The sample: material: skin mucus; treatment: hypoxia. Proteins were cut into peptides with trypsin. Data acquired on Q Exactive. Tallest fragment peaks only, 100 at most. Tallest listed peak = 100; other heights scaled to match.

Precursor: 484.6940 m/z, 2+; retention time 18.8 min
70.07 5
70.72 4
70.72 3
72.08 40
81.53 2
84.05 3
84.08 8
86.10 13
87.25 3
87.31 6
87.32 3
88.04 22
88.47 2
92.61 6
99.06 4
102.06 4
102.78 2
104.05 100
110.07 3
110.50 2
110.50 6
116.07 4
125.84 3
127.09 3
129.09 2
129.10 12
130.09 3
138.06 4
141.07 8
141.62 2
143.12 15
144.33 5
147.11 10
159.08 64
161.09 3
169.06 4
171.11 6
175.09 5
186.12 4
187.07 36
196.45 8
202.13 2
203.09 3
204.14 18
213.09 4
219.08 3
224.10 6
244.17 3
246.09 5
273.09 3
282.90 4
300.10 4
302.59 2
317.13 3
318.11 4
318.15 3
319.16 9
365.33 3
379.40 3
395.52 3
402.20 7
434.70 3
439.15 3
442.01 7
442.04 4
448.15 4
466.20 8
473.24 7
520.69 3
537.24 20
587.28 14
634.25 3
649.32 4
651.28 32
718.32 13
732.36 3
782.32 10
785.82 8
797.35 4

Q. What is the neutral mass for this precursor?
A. That works out to 967.373 Da: (m/z − 1.00728) × 2.

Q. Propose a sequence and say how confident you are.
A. DAMNAM[Oxidation]N[Deamidated]GK, probability 99%

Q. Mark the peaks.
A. immonium K-NH3 (84.08); a1 (88.04); immonium M (104.05); y1-H2O (129.10); y1-NH3 (130.09); y1 (147.11); a2 (159.08); b2-H2O (169.06); AM-CO internal (175.09); y2-H2O (186.12); b2 (187.07); AM internal (203.09); y2 (204.14); AM[Oxidation] internal (219.08); MN internal (246.09); b3-H2O (300.10); AMN internal (317.13); b3 (318.11); y3 (319.16); y4-CH4SO (402.20); NAM[Oxidation]N[Deamidated] internal (448.15); y4 (466.20); y5-CH4SO (473.24); y5 (537.24); y6-CH4SO (587.28); y6-NH3 (634.25); y6 (651.28); y7-CH4SO (718.32); y7 (782.32)

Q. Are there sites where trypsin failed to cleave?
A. None present.

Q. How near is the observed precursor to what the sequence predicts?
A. Expected m/z 484.6942; deviation -0.5 ppm.